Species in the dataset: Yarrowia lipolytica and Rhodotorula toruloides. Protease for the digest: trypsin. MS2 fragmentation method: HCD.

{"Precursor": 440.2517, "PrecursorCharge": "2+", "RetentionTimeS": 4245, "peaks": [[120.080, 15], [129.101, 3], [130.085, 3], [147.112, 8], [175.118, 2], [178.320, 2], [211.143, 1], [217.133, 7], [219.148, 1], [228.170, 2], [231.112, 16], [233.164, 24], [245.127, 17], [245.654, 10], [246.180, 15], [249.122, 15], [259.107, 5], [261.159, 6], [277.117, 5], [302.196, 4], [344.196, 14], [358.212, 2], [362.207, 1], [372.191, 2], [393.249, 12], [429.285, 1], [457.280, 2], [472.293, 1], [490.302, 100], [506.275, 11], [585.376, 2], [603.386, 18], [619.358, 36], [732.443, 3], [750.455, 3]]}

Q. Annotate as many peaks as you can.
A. 147.112 y1 +K | 246.180 y2 +V | 393.249 y3 +F | 490.302 y4 +P | 245.654 y4++ | 603.386 y5 +L | 302.196 y5++ | 750.455 y6 +F | 277.117 b2 +EF | 129.101 y1-H2O | 130.085 y1-NH3 | 228.170 y2-H2O | 472.293 y4-H2O | 259.107 b2-H2O | 372.191 b3-H2O | 249.122 a2 | 362.207 a3 | 211.143 int LP | 217.133 int PF-CO | 233.164 int FL-CO | 245.127 int PF | 261.159 int FL | 344.196 int PFV | 358.212 int FLP | 457.280 int LPFV | 120.080 immonium F

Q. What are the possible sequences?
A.
1. EFLPFVK (confidence 99%)